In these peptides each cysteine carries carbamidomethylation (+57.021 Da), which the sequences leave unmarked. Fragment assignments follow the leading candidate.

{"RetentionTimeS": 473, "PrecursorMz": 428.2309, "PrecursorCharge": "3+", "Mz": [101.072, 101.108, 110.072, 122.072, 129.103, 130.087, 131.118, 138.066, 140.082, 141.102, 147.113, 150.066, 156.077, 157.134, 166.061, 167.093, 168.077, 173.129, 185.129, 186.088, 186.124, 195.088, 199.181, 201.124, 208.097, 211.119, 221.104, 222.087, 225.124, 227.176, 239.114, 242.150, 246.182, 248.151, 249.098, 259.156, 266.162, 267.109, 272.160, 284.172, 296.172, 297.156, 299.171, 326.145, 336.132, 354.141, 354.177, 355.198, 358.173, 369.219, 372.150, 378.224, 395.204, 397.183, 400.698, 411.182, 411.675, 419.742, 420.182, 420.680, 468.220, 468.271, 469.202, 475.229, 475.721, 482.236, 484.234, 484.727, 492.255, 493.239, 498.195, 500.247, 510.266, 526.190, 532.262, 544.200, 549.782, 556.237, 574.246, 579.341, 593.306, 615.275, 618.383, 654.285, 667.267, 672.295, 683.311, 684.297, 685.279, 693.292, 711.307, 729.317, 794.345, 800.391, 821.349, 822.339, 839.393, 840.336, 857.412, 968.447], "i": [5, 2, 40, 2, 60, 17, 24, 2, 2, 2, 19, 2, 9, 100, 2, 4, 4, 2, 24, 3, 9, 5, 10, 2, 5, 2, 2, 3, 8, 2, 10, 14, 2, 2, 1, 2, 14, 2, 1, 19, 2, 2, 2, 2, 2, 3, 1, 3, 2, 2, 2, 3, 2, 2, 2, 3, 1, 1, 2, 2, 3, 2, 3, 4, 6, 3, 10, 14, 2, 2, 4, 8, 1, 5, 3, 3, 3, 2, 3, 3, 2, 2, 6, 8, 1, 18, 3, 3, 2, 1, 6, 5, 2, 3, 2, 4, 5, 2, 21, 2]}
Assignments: imm Q at 101.07 | imm K at 101.11 | imm H at 110.07 | y1-H2O at 129.10 | y1-NH3 at 130.09 | y1 at 147.11 | a2 at 157.13 | b2 at 185.13 | int QG at 186.09 | int GK at 186.12 | int LL-CO at 199.18 | int LL at 227.18 | int EH-CO at 239.11 | int LQ at 242.15 | int EH-H2O at 249.10 | y2-H2O at 266.16 | int EH at 267.11 | y2 at 284.17 | int LQG at 299.17 | int SEH-H2O at 336.13 | int SEH at 354.14 | int GKGD at 358.17 | y3-H2O at 395.20 | y7^2 at 400.70 | y4-H2O at 482.24 | y9-H2O^2 at 484.23 | y9-NH3^2 at 484.73 | y9^2 at 493.24 | y4 at 500.25 | y10^2 at 549.78 | y5 at 615.28 | y6-H2O at 654.29 | y6 at 672.30 | y7 at 800.39 | y8 at 857.41 | y9-NH3 at 968.45
Peptide matches:
1) ALLQGKGDSEHK - 99%
Mods: none
Calculated monoisotopic mass: 1281.6677 Da
Error: +2.5 ppm
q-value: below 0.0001
Protein's organism: Mus musculus
Observed mass: 1281.671 Da
Order not fixed by the main ion series: A1-L2, S9-E10

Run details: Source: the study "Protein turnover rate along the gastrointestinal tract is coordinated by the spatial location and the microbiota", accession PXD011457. The biological source of the sample is Mus musculus. Recorded for this sample: fraction: SAX fraction pH 11. Protease for the digest: trypsin. Fragmentation by HCD.